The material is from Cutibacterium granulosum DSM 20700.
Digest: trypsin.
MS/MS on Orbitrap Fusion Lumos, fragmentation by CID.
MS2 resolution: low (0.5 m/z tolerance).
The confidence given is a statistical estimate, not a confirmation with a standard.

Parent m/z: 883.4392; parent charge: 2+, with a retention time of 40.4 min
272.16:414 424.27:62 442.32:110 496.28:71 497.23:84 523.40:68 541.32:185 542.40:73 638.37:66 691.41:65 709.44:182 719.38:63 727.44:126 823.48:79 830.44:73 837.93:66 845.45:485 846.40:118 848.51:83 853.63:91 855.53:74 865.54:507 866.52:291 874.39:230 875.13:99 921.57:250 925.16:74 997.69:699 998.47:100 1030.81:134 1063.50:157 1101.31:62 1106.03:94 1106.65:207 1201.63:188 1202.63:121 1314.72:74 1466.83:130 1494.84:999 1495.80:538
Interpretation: AYSLLGC[+57.0215]RPPSYEPR
Reliability: 60%
Other contenders: -
Observed mass: 1764.864 Da
Explained peaks:
y_2	272.16
y_7	845.45
y_7 iso1	846.40
precursor-H2O²⁺	874.39
b_8	921.57
y_10-NH3	1201.63
b_11	1202.63
y_11-NH3	1314.72
a_13	1466.83
b_13	1494.84
b_13 iso1	1495.80